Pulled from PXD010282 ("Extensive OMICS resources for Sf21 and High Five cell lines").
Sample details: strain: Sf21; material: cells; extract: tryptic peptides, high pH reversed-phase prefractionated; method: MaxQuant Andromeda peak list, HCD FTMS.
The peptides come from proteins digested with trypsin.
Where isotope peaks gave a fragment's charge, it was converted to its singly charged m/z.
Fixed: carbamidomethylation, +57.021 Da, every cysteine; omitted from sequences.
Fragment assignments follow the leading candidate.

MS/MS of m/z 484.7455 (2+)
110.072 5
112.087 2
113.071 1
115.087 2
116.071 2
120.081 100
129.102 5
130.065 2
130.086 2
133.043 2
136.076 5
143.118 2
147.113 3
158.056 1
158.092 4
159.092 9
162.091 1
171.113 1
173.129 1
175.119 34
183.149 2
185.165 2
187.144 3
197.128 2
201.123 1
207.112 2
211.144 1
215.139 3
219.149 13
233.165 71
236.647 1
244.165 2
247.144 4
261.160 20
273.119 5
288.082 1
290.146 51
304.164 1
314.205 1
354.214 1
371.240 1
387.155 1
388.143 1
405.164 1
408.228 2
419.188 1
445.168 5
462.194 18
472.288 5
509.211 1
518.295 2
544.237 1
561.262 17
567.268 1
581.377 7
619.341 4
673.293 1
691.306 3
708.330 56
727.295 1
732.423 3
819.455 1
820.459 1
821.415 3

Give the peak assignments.
112.09 -> immonium R-NH3, 120.08 -> immonium F, 158.09 -> y1-NH3, 175.12 -> y1, 219.15 -> int. FV-CO, 233.17 -> a2, 247.14 -> int. FV, 261.16 -> b2, 273.12 -> y2-NH3, 288.08 -> int. GDD, 290.15 -> y2, 304.16 -> int. FVG, 388.14 -> y3-NH3, 408.23 -> b3, 445.17 -> y4-NH3, 462.19 -> y4, 544.24 -> y5-NH3, 561.26 -> y5, 691.31 -> y6-NH3, 708.33 -> y6, 821.42 -> y7

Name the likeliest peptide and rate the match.
FIFVGDDR (prob. 99%)

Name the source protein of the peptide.
Guanine deaminase (LOC126911699, A0A9R0E028, Spodoptera frugiperda), residues 424 to 431.

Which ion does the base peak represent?
Ion immonium F is the peak at m/z 120.081: the immonium ion of phenylalanine.

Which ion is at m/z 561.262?
The peak at m/z 561.262 belongs to y5, i.e. the last 5 residues (VGDDR), charge 1+.

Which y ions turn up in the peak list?
y1, y2, y4, y5, y6 and y7.